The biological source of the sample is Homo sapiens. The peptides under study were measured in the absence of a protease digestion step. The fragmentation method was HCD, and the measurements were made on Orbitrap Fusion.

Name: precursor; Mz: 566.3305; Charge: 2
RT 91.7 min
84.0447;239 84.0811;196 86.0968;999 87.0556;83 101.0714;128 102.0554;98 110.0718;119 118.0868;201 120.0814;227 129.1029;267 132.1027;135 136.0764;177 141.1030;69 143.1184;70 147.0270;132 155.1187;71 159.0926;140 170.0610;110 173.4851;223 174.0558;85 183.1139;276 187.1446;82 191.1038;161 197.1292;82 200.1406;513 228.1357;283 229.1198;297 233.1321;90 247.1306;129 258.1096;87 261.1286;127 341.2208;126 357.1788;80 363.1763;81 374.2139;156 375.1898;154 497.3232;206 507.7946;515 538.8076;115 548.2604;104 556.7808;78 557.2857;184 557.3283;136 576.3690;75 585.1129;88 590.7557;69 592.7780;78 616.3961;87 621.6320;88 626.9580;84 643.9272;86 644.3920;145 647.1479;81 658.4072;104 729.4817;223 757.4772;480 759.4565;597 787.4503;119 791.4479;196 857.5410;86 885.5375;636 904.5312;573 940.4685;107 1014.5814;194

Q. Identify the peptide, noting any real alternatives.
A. NLLRFIQEV (confidence 0.99)

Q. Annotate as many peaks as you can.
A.
118.0868	y1
247.1306	y2
375.1898	y3
791.4479	y6
904.5312	y7
228.1357	b2
341.2208	b3
497.3232	b4
644.3920	b5
757.4772	b6
885.5375	b7
1014.5814	b8
507.7946	b8^2+
229.1198	y2-H2O
357.1788	y3-H2O
87.0556	a1
200.1406	a2
616.3961	a5
729.4817	a6
857.5410	a7
557.3283	parent-H2O^2+
258.1096	QE internal
84.0447	E-H2O immonium
86.0968	L/I immonium
101.0714	Q immonium
102.0554	E immonium
120.0814	F immonium

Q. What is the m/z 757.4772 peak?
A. Peak at m/z 757.4772, assigned b6: the first 6 residues (NLLRFI), charge 1+.

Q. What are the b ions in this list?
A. b2, b3, b4, b5, b6, b7 and b8.